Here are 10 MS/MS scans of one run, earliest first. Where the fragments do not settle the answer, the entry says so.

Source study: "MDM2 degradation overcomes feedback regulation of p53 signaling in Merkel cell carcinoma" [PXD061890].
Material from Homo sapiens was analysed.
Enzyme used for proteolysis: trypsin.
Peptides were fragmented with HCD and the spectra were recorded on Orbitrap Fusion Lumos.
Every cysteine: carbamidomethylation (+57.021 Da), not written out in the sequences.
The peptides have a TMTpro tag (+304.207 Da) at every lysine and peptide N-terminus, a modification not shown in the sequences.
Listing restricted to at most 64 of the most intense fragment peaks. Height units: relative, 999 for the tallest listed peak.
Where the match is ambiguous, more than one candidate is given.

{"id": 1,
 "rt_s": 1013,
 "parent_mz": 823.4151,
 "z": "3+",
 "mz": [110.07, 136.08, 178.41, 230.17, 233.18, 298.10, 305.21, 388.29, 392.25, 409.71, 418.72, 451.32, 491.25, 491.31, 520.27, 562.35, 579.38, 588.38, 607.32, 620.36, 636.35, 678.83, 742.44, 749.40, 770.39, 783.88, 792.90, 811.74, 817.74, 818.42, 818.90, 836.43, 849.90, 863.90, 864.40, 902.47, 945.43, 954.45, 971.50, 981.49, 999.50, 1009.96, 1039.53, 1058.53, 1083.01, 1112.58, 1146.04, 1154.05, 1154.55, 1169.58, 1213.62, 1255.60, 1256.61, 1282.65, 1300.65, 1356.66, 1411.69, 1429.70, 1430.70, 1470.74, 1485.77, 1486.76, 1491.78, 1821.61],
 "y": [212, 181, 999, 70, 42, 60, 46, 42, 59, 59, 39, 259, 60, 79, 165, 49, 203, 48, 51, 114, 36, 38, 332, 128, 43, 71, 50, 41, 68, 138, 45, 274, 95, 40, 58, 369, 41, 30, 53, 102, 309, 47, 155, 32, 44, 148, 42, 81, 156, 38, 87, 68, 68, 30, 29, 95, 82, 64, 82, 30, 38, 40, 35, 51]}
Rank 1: SVEESYITSEHCYQK - 99%
Fragment annotation: H immonium 110.07, Y immonium 136.08, internal HC 298.10, whole tag 305.21, b1 392.25, y1 451.32, b2 491.31, y5++ 520.27, y2-NH3 562.35, y2 579.38, b3 620.36, y8++ 678.83, y3 742.44, b4 749.40, b11++ 783.88, prec-NH3+++ 817.74, b5-H2O 818.42, b5 836.43, b12++ 863.90, b12++ isotope 864.40, y4 902.47, b13++ 945.43, a6 971.50, b6-H2O 981.49, b6 999.50, y5 1039.53, b7 1112.58, b8 1213.62, y7 1255.60, y7 isotope 1256.61, b9-H2O 1282.65, b9 1300.65, y8 1356.66, b10-H2O 1411.69, b10 1429.70, b10 isotope 1430.70

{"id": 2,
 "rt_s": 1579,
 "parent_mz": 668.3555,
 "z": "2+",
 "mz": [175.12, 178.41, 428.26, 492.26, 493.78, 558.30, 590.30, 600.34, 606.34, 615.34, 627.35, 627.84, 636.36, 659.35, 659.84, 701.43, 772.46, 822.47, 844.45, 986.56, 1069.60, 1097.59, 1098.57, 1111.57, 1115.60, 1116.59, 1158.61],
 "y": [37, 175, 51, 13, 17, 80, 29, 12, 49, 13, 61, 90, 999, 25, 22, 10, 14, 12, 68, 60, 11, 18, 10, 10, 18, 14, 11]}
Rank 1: VVGFDAVM(+15.99)R plus a sodium ion in place of a proton (+21.982 Da), site not determined - 40%
Fragment annotation: y1 175.12, y4-CH4SO 428.26, y4 492.26, prec-CH4SO++ 636.36, prec-H2O++ 659.35, prec-NH3++ 659.84, b5 844.45, b8-CH4SO 1097.59

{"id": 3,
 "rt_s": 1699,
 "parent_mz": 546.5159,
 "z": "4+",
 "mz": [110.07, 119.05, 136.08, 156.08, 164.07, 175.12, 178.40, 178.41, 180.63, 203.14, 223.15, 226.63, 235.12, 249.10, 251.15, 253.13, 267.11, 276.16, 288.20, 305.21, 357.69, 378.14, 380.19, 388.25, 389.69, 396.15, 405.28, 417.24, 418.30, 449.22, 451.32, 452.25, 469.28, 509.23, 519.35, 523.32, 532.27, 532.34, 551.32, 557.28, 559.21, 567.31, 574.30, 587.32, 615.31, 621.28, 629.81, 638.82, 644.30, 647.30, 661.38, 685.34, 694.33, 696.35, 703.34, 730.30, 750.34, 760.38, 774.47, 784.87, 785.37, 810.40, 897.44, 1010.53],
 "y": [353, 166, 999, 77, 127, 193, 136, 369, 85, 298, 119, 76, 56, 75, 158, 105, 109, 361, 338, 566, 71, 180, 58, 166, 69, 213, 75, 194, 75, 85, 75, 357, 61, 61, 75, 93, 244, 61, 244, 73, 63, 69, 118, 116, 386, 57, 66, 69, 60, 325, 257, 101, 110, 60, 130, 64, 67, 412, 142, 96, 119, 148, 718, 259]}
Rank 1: M(+31.99)FYEEHLHLDDEIR - 90%
Fragment annotation: H immonium 110.07, Y immonium 136.08, y1 175.12, internal HL-CO 223.15, internal EH-H2O 249.10, internal HL 251.15, internal EH 267.11, y2 288.20, whole tag 305.21, internal EEH-H2O 378.14, internal EHL 380.19, internal EEH 396.15, y3 417.24, y7++ 449.22, internal EEHL 509.23, y4 532.27, internal YEEH 559.21, y9++ 574.30, a2 587.32, b2 615.31, y10-H2O++ 629.81, y10++ 638.82, y5 647.30, y11-H2O++ 694.33, y11++ 703.34, y6 760.38, y12++ 784.87, y12++ isotope 785.37, y7 897.44, y8 1010.53

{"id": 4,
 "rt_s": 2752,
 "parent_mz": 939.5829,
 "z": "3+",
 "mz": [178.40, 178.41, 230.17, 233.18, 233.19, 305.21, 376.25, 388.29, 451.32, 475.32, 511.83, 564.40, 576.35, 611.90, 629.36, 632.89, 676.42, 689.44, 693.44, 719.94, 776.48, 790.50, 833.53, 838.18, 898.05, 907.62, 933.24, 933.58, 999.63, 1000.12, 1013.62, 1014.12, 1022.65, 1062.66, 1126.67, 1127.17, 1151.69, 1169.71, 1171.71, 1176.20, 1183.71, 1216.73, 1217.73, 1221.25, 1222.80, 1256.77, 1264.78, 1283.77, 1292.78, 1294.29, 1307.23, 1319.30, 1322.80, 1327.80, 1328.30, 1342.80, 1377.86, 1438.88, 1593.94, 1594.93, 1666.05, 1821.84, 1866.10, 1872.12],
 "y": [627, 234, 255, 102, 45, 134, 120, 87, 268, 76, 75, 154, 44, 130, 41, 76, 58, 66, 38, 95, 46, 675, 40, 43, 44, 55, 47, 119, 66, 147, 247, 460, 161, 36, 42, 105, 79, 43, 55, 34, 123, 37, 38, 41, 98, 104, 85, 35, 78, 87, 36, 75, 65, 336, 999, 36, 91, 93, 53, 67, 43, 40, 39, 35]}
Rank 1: AVKDELLSEKPEIK at M+1 - 99%
Fragment annotation: whole tag 305.21, b1 376.25, y1 451.32, b2 475.32, b4++ 511.83, y2 564.40, b5++ 576.35, y5++ 611.90, b6++ 632.89, y6++ 676.42, b7++ 689.44, y3 693.44, y7++ 719.94, y8++ 776.48, y4 790.50, b3 907.62, prec-H2O+++ 933.24, prec-NH3+++ 933.58, b10++ 1013.62, b10++ isotope 1014.12, b4 1022.65, b12++ 1126.67, b12++ isotope 1127.17, b5 1151.69, y5 1222.80, b6 1264.78, b7 1377.86, y7 1438.88, b9 1593.94, b9 isotope 1594.93

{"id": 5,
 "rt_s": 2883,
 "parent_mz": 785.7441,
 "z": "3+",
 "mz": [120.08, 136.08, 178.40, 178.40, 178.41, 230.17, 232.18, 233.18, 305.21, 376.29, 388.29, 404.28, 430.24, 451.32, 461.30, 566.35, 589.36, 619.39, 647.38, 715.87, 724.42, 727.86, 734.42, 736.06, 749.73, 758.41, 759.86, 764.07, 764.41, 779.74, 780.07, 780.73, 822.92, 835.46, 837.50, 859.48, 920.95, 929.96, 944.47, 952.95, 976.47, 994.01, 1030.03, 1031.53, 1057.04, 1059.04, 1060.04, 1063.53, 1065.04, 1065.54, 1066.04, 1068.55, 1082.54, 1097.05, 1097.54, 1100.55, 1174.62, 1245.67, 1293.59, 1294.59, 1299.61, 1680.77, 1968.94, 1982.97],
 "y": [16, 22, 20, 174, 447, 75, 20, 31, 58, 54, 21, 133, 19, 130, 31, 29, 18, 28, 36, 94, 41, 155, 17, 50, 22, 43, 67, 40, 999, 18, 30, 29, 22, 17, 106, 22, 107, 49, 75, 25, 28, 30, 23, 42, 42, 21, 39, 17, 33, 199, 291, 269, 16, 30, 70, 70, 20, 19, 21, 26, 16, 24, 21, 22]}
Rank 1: VGWSTM(+15.99)QASLDLGTDK with a sodium ion in place of a proton (+21.982 Da) (unlocalised) - 90%
Fragment annotation: whole tag 305.21, a1 376.29, b1 404.28, y1 451.32, b2 461.30, y2 566.35, a3 619.39, b3 647.38, y4 724.42, b4 734.42, prec-CH4SO+++ 764.41, prec-H2O+++ 779.74, prec-NH3+++ 780.07, b5 835.46, y5 837.50, y15-CH4SO++ 944.47, y15++ 976.47, y8 1174.62, y9 1245.67

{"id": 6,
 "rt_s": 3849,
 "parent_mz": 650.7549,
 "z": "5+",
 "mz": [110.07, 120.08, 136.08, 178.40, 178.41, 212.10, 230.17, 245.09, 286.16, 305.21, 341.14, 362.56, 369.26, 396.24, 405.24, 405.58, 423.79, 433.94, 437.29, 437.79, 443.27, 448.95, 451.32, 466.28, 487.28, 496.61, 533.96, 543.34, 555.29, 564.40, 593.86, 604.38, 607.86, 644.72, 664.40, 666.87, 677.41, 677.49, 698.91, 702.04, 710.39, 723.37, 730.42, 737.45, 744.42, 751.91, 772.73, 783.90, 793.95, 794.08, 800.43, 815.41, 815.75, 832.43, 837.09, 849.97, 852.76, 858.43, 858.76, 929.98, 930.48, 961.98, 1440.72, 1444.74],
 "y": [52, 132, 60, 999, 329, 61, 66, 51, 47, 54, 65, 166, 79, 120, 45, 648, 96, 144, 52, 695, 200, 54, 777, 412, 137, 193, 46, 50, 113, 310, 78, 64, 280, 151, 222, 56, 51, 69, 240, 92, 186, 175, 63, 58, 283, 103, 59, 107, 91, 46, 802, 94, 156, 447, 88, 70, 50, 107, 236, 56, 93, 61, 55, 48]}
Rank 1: KHPNEICVPM(+15.99)SVEFEELLK plus a sodium ion in place of a proton (+21.982 Da), site not determined - 90%
Fragment annotation: H immonium 110.07, F immonium 120.08, internal PN 212.10, internal PM(+15.99) 245.09, whole tag 305.21, internal PNE 341.14, b4+++ 362.56, b1++ 369.26, b5+++ 405.58, b2++ 437.79, b6+++ 443.27, y1 451.32, b7+++ 496.61, b4++ 543.34, y2 564.40, b5++ 607.86, b6++ 664.40, y8++ 666.87, y3 677.49, y9++ 710.39, b7++ 744.42, y10-CH4SO++ 751.91, y10++ 783.90, b8++ 793.95, y11-CH4SO++ 800.43, b15+++ 815.41, b15+++ isotope 815.75, y11++ 832.43, b16+++ 858.43, b16+++ isotope 858.76, y13-CH4SO++ 929.98, y13-CH4SO++ isotope 930.48, y13++ 961.98

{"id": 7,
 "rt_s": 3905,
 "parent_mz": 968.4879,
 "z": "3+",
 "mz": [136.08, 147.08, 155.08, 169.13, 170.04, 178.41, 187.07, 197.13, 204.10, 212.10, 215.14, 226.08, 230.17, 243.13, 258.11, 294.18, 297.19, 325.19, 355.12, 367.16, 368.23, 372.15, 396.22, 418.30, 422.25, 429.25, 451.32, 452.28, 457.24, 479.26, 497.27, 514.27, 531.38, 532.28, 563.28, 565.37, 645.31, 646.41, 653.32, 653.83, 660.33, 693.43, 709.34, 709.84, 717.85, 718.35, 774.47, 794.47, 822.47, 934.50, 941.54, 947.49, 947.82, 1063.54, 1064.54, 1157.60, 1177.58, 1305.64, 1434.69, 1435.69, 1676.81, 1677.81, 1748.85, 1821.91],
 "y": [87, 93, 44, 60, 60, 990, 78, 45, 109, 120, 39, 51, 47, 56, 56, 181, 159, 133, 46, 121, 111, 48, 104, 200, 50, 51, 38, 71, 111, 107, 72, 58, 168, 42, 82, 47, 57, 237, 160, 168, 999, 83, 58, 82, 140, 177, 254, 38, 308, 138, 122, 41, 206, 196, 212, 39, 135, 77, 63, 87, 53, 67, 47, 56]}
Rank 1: LLDQCENQELEAPGGIATPPVYGQ - 99%
Fragment annotation: Y immonium 136.08, y1 147.08, y2-NH3 187.07, y2 204.10, internal PGG 212.10, internal PPV 294.18, internal PGGI 325.19, y3 367.16, internal ENQ 372.15, internal PGGIA 396.22, b1 418.30, internal PPVY 457.24, internal PGGIAT 497.27, internal PPVYG 514.27, b2 531.38, y5 563.28, b3 646.41, y6 660.33, b4 774.47, b5 934.50, b6 1063.54, b6 isotope 1064.54, b7 1177.58, b8 1305.64, b9 1434.69, b9 isotope 1435.69, b11 1676.81, b11 isotope 1677.81

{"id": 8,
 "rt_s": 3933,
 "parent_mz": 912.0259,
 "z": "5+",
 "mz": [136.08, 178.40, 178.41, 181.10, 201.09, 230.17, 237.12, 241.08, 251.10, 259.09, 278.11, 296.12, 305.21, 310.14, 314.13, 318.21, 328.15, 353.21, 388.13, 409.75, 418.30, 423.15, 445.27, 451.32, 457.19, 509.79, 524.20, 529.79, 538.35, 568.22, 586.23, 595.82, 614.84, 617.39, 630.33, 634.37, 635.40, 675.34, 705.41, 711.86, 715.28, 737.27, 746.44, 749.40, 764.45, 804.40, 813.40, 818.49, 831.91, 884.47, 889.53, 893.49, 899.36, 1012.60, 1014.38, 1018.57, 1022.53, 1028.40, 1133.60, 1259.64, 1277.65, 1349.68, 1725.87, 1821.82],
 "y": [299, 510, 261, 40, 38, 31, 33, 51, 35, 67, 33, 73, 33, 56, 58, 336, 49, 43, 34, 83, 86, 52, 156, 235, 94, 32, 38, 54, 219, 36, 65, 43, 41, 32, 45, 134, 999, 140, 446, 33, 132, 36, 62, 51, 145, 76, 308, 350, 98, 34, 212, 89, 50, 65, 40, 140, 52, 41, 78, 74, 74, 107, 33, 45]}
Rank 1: LSEALAEDGSYNAVGFTYGSDYYDPSEPTEEEEPSK at M+1 - 90%
Fragment annotation: Y immonium 136.08, internal EA 201.09, internal EE-H2O 241.08, internal SY 251.10, internal EE 259.09, internal YN 278.11, internal PSE-H2O 296.12, whole tag 305.21, internal EPT-H2O 310.14, internal PSE 314.13, y3++ 318.21, internal EPT 328.15, internal EEE 388.13, b1 418.30, internal DGSY 423.15, y1 451.32, internal EPTE 457.19, y2 538.35, internal PTEEE 586.23, y3-H2O 617.39, b3 634.37, y3 635.40, y9++ 675.34, b4 705.41, internal PTEEEE 715.28, y4-H2O 746.44, y4 764.45, b5 818.49, y12++ 831.91, b6 889.53, y5 893.49, b7 1018.57, y6 1022.53, b8 1133.60, b10-H2O 1259.64, b10 1277.65, y9 1349.68

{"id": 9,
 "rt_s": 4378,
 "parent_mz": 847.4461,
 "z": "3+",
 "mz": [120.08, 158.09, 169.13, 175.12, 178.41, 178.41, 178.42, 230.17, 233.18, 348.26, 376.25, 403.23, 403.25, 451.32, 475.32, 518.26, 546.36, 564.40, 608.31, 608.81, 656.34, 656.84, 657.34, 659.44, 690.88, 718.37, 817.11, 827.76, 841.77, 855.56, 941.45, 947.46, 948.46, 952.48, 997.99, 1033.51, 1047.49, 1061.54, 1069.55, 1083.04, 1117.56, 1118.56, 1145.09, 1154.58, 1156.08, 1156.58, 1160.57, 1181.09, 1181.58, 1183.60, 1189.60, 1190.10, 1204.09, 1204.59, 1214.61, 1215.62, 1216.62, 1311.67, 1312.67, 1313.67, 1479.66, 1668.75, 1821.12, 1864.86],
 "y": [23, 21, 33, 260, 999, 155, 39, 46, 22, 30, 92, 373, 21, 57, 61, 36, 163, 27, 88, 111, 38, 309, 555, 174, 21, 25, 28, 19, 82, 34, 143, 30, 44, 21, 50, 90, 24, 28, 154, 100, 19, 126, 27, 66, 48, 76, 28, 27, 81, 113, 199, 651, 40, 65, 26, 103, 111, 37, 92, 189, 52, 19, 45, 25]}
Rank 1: unknown

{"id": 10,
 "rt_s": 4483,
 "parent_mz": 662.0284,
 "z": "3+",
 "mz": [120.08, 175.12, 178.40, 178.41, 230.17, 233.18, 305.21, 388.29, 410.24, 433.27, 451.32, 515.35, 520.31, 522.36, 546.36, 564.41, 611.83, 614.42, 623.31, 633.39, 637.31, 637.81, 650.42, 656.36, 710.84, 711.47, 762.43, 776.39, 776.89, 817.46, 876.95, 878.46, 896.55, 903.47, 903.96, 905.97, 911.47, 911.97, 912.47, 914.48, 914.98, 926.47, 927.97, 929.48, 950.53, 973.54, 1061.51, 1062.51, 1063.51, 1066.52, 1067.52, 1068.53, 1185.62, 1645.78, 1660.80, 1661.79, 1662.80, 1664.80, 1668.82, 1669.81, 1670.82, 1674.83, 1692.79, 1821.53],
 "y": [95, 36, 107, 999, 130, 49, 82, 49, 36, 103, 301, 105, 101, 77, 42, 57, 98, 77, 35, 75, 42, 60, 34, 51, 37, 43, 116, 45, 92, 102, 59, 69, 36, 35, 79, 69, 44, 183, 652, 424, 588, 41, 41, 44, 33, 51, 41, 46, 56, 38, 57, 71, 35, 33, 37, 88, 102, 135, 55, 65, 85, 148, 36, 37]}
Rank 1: QLTDCISEFLK and a sodium ion in place of a proton (+21.982 Da), position not fixed by the fragments - 40%
Fragment annotation: F immonium 120.08, whole tag 305.21, b1 433.27, y1 451.32, b2 546.36, y2 564.41, y7++ 611.83, prec-NH3+++ 656.36, y3 711.47, b4 762.43